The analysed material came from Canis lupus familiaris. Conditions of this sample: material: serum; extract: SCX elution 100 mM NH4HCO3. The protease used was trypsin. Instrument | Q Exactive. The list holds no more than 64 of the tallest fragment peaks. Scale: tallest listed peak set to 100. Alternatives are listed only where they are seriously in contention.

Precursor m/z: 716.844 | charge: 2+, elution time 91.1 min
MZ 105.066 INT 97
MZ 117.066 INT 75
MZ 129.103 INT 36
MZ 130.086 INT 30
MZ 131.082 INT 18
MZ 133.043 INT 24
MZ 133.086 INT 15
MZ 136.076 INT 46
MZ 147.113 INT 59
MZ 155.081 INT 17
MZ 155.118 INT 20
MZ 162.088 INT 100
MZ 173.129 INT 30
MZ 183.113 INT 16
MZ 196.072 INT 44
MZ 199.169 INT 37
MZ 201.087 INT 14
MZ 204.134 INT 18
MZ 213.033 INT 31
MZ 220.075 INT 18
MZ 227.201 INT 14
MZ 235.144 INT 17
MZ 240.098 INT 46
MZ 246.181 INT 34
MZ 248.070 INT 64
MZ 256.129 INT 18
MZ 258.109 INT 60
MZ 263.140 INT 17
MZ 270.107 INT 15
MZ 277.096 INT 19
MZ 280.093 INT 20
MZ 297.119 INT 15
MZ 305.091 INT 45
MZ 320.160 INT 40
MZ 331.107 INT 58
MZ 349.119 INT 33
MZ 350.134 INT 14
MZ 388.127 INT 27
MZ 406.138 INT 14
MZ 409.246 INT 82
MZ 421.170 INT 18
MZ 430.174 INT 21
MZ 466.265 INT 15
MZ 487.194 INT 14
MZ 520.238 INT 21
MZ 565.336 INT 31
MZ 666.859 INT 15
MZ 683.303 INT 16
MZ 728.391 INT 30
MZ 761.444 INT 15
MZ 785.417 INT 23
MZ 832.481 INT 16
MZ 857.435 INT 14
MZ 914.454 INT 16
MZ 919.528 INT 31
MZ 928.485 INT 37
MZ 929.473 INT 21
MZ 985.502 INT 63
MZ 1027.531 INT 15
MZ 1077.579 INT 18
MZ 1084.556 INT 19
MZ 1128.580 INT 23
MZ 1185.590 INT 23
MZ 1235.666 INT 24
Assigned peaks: y1 = 147.113; y2 = 246.181; y3 = 409.246; y5 = 565.336; y6 = 728.391; y7 = 857.435; y8 = 928.485; y9 = 1027.531; y10 = 1128.580; b2 = 305.091; b3 = 406.138; y1-H2O = 129.103; y1-NH3 = 130.086; b3-H2O = 388.127; b4-H2O = 487.194; a1 = 117.066; a2 = 277.096; int. YGV = 320.160; int. EYG = 350.134; int. AEYG = 421.170; imm C(cam) = 133.043; imm Y = 136.076
Proposed peptide: (+57.02)-SC(+57.02)TVAEYGVYVK
Estimated confidence: uncertain, 55%
Alternative assignments: SC(+57.02)TVAE(+57.02)YGVYVK (outside chance, 25%); other (outside chance, 20%)